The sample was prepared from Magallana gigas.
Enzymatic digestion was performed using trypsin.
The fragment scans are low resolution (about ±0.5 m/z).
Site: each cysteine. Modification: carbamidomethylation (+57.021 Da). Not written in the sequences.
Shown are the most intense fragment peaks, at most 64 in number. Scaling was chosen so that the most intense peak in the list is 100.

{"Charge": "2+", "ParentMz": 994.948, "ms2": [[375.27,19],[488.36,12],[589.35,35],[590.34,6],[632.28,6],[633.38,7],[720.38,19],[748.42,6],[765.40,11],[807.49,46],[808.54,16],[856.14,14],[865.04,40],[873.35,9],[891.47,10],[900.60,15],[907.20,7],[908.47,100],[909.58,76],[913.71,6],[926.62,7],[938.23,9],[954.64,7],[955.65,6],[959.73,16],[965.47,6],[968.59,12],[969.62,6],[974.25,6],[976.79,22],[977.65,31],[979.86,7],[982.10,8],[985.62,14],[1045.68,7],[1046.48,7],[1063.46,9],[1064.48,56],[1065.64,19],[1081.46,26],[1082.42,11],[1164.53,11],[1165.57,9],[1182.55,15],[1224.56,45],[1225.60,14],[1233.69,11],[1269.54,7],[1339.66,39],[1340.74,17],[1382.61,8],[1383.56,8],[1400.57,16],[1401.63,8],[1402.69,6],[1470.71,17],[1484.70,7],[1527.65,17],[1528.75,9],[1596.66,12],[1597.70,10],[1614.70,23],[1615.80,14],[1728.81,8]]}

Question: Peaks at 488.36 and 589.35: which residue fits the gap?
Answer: The gap is 100.99, which matches threonine (T), residue mass 101.05.

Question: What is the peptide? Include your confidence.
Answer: LFNSGMDCGVTSMTINNK
Confidence in the match: 99%

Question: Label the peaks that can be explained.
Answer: y8 = 908.47 | y10 = 1064.48 | y7 = 807.49 | y11 = 1224.56 | y16(2+) = 865.04 | y12 = 1339.66 | y5 = 589.35 | b10 = 1081.46 | y15 or b15 = 1614.70 | y6 = 720.38 | y3 or b3 = 375.27 | y10 M+1 = 1065.64 | y12 M+1 = 1340.74 | y13 = 1470.71 | y14 = 1527.65 | y7 M+1 = 808.54 | b13 = 1400.57 | b11 = 1182.55 | y11 M+1 = 1225.60 | b15-H2O or y15-H2O = 1596.66 | y4 = 488.36 | b7 = 765.40 | b11-H2O = 1164.53 | b10 M+1 = 1082.42 | y8-NH3 = 891.47 | y14 M+1 = 1528.75 | b10-H2O = 1063.46 | b11-H2O M+1 = 1165.57 | b13-NH3 = 1383.56 | y16 or b16 = 1728.81 | b13 M+1 = 1401.63 | b13-H2O = 1382.61 | y10-H2O = 1046.48 | b14-NH3 = 1484.70 | b6-NH3 = 633.38 | b12 = 1269.54 | b6-H2O = 632.28 | y5 M+1 = 590.34 | b7-NH3 = 748.42 | b9-NH3 = 965.47